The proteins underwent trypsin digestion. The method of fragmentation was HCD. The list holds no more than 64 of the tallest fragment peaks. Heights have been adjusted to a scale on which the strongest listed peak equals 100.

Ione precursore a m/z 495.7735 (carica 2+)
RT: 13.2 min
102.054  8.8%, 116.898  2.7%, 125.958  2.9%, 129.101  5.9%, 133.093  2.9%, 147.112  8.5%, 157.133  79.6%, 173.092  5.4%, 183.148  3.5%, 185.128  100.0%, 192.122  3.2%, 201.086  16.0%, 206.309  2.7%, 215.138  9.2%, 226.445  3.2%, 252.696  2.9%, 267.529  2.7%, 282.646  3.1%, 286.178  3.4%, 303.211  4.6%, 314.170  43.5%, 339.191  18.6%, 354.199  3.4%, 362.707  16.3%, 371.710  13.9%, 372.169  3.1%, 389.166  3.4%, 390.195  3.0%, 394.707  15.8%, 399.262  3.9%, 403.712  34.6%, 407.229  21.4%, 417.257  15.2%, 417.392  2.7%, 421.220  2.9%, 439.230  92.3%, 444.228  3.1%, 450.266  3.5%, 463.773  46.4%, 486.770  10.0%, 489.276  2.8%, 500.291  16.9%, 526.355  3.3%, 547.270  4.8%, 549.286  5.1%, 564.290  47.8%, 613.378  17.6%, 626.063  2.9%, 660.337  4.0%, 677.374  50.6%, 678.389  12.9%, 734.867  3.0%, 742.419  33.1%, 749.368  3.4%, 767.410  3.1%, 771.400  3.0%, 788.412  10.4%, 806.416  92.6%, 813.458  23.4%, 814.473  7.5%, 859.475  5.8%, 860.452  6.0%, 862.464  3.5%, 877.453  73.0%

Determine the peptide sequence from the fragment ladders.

A neutral mass of 989.532 Da follows from the precursor at m/z 495.7735 with charge 2+.

From the C-terminus, the y series, with water plus one proton (19.018) as its origin:
y1 147.112: +128.094 = K
y2 303.211: +156.099 = R
y3 417.257: +114.046 = N
y4 564.290: +147.033 = M(+15.99)
y5 677.374: +113.084 = L/I
y6 806.416: +129.042 = E
y7 877.453: +71.037 = A
The gap from the last y ion to the whole peptide (MH+) is 113.09, which corresponds to L/I

The b ladder begins at 1.007 (a proton) and is read from the N-terminus:
b2 185.128: +184.121 = a gap that may be A + L/I (this step gives no order)
b3 314.170: +129.042 = E

Result: LAEIM(ox)NRK, 989.533 Da (calculated). Caveat: nothing in these steps tells L from I.

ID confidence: very strong
Annotation:
- E immonium, 102.054
- y1-H2O, 129.101
- y1, 147.112
- a2, 157.133
- int AE-CO, 173.092
- b2, 185.128
- int AE, 201.086
- y4^2, 282.646
- a3, 286.178
- y2, 303.211
- b3, 314.170
- y5^2, 339.191
- y6-CH4SO^2, 371.710
- y6-H2O^2, 394.707
- y6^2, 403.712
- y7-CH4SO^2, 407.229
- y3, 417.257
- y7^2, 439.230
- prec-CH4SO^2, 463.773
- prec-H2O^2, 486.770
- y4-CH4SO, 500.291
- y4, 564.290
- y5-CH4SO, 613.378
- y5, 677.374
- y6-CH4SO, 742.419
- y6-H2O, 788.412
- y6, 806.416
- y7-CH4SO, 813.458
- y7, 877.453